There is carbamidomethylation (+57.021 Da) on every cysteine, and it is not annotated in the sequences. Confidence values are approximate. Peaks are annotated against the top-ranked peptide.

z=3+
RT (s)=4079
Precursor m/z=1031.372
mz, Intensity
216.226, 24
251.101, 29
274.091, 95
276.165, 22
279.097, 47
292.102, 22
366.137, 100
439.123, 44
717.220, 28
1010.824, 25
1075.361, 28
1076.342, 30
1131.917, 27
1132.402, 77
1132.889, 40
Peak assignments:
1010.824	y16(2+)
1075.361	y17(2+) +E
1131.917	y18(2+) +L
279.097	b2 +YD
717.220	b5 +YCD
251.101	a2
Best hit: YDYCDILECEEECM(+15.99)HCSGENYDGK - 0.40

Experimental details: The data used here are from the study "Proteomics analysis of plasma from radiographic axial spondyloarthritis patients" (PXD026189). The sample was obtained from Homo sapiens. Recorded for this sample: material: depleted plasma; time: baseline; treatment: none (pre-treatment); clinical group: axial spondyloarthritis, non-responder. Digestion was done with trypsin. The peptides were measured on Q Exactive HF.